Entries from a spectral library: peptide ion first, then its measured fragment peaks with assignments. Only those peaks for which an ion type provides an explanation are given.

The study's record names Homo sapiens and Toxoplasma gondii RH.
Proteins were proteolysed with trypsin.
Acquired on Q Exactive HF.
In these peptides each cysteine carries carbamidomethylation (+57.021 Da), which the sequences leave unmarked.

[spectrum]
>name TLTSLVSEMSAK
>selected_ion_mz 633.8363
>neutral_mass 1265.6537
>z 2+
n peak_mz Abundance annotation
1 129.1027 56 y1-H2O
2 187.1446 252 a2
3 215.1395 113 b2
4 305.1843 59 y3
5 436.2217 119 y4
6 565.2728 93 y5
7 625.3283 58 precursor-NH3 2+
8 652.2987 566 y6
9 733.3520 61 y7-H2O
10 751.3688 605 y7
11 864.4583 349 y8
12 951.4760 558 y9
13 1052.5321 1000 y10
Reliability: very strong

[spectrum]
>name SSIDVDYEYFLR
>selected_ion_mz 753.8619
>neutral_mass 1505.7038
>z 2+
n peak_mz Abundance annotation
1 175.1195 41 y1
2 403.1823 41 b4
3 598.3381 99 y4
4 727.3766 135 y5
5 890.4391 676 y6
6 988.4554 48 y7-NH3
7 1005.4720 783 y7
8 1104.5404 471 y8
9 1219.5654 1000 y9
Reliability: very strong

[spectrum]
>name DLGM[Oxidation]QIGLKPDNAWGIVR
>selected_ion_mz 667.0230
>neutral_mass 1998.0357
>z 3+
n peak_mz Abundance annotation
1 175.1196 11 y1
2 201.1238 52 a2
3 229.1189 14 b2
4 286.1404 22 b3
5 333.1240 22 int(GM[Oxidation]Q)
6 433.1753 13 b4
7 444.2942 46 y4
8 514.2736 15 y9 2+
9 578.3190 28 y10 2+
10 630.3751 91 y5
11 663.3694 27 y12 2+
12 701.4089 40 y6
13 719.9109 24 y13 2+
14 775.4283 34 y14-NH3 2+
15 815.4546 141 y7
16 885.9692 27 y16 2+
17 930.4792 68 y8
18 1027.5343 1000 y9
19 1155.6298 129 y10
20 1325.7351 173 y12
Reliability: very strong